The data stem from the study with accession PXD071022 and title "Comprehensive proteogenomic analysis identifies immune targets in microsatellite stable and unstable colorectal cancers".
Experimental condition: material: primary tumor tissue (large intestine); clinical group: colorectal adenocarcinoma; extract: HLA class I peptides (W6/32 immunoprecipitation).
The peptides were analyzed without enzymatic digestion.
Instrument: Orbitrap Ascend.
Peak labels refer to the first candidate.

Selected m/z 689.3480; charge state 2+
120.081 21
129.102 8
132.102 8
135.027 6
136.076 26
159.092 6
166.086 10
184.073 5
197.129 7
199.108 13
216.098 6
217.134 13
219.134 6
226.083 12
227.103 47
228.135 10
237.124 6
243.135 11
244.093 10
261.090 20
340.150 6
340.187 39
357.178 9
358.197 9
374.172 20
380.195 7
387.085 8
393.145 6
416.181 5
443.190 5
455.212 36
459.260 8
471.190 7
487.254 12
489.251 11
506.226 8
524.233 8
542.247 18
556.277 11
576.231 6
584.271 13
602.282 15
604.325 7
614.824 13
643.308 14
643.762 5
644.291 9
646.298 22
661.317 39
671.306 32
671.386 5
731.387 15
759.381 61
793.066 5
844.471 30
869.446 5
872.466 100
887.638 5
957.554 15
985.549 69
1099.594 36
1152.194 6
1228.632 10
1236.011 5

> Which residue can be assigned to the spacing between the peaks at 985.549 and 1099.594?
The match is asparagine (N): gap 114.045, residue mass 114.043.

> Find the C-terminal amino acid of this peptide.
That is methionine (M).

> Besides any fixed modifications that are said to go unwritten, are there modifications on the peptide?
No modifications to list.

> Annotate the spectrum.
261.09 (y2-H2O), 357.18 (internal LNE), 380.20 (b6++), 393.15 (y3), 506.23 (y4), 602.28 (y5-NH3), 614.82 (b10++), 646.30 (b5), 731.39 (a6), 759.38 (b6), 844.47 (a7), 872.47 (b7), 957.55 (a8), 985.55 (b8), 1099.59 (b9), 1228.63 (b10)

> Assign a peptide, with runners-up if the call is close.
REMTQLILNEM (0.99)

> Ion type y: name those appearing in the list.
y3 and y4.

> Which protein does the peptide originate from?
Probable ATP-dependent RNA helicase DDX60-like (DDX60L, Q5H9U9), residues 11 to 21.

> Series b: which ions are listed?
b5, b6, b7, b8, b9 and b10.

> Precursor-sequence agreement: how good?
We calculate m/z 689.3469, so the error is +1.6 ppm.